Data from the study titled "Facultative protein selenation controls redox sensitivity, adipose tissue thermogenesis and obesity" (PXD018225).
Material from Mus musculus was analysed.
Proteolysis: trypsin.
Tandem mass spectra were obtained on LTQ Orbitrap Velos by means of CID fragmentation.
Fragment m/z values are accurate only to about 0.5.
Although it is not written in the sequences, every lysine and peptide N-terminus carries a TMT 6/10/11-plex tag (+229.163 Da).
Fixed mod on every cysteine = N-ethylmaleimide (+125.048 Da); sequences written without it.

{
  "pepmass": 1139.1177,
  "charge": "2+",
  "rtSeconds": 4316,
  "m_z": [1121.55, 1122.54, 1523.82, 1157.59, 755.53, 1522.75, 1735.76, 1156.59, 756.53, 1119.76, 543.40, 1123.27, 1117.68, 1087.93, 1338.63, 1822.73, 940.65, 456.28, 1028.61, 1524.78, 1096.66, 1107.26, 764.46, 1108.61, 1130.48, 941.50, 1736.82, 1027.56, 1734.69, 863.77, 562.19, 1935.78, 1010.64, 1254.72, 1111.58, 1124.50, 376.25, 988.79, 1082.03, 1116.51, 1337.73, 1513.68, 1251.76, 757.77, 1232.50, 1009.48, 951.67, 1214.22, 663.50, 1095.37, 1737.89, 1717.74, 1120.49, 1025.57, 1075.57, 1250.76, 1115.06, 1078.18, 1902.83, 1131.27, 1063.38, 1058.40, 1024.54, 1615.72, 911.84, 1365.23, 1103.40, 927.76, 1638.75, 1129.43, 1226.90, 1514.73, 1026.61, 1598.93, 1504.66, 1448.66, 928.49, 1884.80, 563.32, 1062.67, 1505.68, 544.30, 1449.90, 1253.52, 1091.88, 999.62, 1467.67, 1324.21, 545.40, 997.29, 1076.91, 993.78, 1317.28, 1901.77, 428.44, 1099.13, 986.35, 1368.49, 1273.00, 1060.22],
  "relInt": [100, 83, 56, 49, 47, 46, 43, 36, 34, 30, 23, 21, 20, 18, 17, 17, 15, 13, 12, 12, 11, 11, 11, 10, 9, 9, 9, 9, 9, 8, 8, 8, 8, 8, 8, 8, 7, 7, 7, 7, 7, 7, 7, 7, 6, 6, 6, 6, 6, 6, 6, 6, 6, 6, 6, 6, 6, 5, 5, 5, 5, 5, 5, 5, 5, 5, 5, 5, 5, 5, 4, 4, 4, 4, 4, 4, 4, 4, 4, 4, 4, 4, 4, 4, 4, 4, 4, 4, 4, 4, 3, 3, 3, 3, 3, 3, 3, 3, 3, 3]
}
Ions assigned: 1121.55 [y7+], 1122.54 [y7+ isotope], 755.53 [b5+], 1522.75 [y11+], 1156.59 [b9+], 543.40 [b3+], 940.65 [b7+], 456.28 [b2+], 764.46 [y4+], 941.50 [b7+ isotope], 1027.56 [b8+], 1734.69 [y13+], 562.19 [y2+], 376.25 [y1+], 1337.73 [y9+], 1513.68 [b12+], 1009.48 [b8-H2O+], 663.50 [y3+], 1717.74 [y13-NH3+], 1250.76 [y8+], 1024.54 [y6+], 1514.73 [b12+ isotope], 1504.66 [y11-H2O+], 1448.66 [y10-NH3+], 563.32 [y2+ isotope], 1253.52 [b10+], 428.44 [a2+]
Peptide candidates: {"LLSPDGQSEPPYTTWK": 0.99}
Modified residues: only the fixed ones; Molecular formula: C99[13C]8H163N21[15N]2O31; Explained intensity: 42%; Backbone bonds with an ion: 11 of 15; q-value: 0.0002; Residues whose order the peaks leave open: L1-L2, P4-D5, G6-Q7, P11-Y12